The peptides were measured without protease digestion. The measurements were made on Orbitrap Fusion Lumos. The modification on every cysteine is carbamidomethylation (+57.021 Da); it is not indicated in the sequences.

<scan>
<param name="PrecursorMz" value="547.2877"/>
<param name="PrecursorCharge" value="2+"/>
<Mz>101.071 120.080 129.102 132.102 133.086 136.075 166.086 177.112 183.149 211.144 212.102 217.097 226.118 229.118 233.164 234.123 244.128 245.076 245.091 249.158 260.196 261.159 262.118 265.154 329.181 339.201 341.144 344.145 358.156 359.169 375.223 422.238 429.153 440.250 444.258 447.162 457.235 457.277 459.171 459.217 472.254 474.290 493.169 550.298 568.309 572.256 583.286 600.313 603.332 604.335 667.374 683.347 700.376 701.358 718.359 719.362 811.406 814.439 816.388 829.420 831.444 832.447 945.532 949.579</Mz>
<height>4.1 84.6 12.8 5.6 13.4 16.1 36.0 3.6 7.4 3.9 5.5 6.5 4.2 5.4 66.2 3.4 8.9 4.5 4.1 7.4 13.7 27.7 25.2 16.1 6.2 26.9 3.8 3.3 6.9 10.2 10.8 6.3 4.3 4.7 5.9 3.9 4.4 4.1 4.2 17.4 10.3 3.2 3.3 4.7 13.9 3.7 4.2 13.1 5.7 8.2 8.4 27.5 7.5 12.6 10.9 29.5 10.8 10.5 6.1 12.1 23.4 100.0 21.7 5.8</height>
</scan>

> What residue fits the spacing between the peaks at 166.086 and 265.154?
Delta = 99.068; match: valine (V) (residue mass 99.068).

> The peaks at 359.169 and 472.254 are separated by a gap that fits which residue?
With a residue mass of 113.084, leucine or isoleucine (L/I) matches the gap of 113.085.

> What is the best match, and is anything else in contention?
FNPIQTQVF
Confidence: firm

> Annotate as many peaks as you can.
166.086 [y1], 265.154 [y2], 832.447 [y7], 262.118 [b2], 359.169 [b3], 472.254 [b4], 600.313 [b5], 701.358 [b6], 829.420 [b7], 814.439 [y7-H2O], 245.091 [b2-NH3], 583.286 [b5-NH3], 683.347 [b6-H2O], 811.406 [b7-H2O], 234.123 [a2], 444.258 [a4], 183.149 [PI-CO internal], 211.144 [PI internal], 212.102 [NP internal], 329.181 [TQV internal], 339.201 [PIQ internal], 440.250 [PIQT internal], 568.309 [PIQTQ internal], 667.374 [PIQTQV internal], 101.071 [Q immonium], 120.080 [F immonium]

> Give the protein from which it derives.
U5 small nuclear ribonucleoprotein 200 kDa helicase (SNRNP200, O75643, Homo sapiens), residues 1328 to 1336.

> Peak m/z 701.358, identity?
Ion b6 is the peak at m/z 701.358: the first 6 residues (FNPIQT), charge 1+.